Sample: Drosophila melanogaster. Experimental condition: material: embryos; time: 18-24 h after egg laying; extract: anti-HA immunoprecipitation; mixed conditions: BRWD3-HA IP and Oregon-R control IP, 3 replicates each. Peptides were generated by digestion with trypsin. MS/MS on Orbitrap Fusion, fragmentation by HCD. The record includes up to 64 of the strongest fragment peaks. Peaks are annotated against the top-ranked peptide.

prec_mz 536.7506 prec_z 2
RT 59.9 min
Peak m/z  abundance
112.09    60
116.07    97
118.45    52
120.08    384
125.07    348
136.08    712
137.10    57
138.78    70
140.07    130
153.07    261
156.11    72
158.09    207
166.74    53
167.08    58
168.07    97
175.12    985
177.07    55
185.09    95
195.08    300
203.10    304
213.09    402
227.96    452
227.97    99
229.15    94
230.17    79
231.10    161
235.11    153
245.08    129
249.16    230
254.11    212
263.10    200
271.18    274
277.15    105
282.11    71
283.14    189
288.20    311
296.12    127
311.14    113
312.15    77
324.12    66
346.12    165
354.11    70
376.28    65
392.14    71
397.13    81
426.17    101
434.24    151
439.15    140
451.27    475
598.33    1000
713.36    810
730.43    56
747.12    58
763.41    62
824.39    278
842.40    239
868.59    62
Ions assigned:
| m/z | ion |
|---|---|
| 112.09 | immonium R-NH3 |
| 120.08 | immonium F |
| 136.08 | immonium Y |
| 158.09 | y1-NH3 |
| 175.12 | y1 |
| 203.10 | a2 |
| 213.09 | b2-H2O |
| 231.10 | b2 |
| 235.11 | int DF-CO |
| 245.08 | int ED |
| 249.16 | int YL-CO |
| 263.10 | int DF |
| 271.18 | y2-NH3 |
| 277.15 | int YL |
| 283.14 | int FY-CO |
| 288.20 | y2 |
| 311.14 | int FY |
| 346.12 | int TED |
| 392.14 | int EDF |
| 426.17 | int DFY |
| 434.24 | y3-NH3 |
| 451.27 | y3 |
| 598.33 | y4 |
| 713.36 | y5 |
| 824.39 | y6-H2O |
| 842.40 | y6 |
Putative peptide: (+42.01)-STEDFYLR (0.99)
Precursor mass error: -0.6 ppm
Bonds covered: 6 of 7
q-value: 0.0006
Neutral mass: 1071.487 Da
Order not fixed by the main ion series: S1-T2